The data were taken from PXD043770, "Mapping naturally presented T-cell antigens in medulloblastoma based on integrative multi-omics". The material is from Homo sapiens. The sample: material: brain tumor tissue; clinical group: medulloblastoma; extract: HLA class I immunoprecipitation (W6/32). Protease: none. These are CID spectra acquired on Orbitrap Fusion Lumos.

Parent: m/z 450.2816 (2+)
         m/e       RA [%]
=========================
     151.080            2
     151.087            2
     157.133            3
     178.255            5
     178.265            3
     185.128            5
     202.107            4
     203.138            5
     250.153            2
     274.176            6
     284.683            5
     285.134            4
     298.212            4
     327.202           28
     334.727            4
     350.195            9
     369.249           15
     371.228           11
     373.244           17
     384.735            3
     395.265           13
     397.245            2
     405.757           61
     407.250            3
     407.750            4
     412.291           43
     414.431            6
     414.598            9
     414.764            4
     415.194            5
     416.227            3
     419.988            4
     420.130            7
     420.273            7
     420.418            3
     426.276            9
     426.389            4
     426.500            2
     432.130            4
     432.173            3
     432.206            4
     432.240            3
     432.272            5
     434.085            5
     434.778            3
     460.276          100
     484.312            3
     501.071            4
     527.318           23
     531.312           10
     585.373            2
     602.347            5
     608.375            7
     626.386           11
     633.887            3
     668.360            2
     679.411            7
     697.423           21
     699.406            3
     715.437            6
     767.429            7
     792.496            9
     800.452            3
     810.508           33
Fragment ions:
ion	m/z
y2	203.138
y3	274.176
y4	373.244
y5	460.276
y6	531.312
y7	602.347
y8	715.437
b2	185.128
b3	298.212
b4	369.249
b6	527.318
b7	626.386
b8	697.423
b9	810.508
b7-H2O	608.375
b8-H2O	679.411
b9-H2O	792.496
a2	157.133
internal-SVAL	371.228
Best match: ALLAASVALA
Conf.: 99%
PTMs: none
Formula: C41H74N10O12
Matched intensity: 49%
Bonds covered: 8 of 9
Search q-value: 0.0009
Protein: Neuronal pentraxin-2 (NPTX2, P47972)
Observed mass: 898.549 Da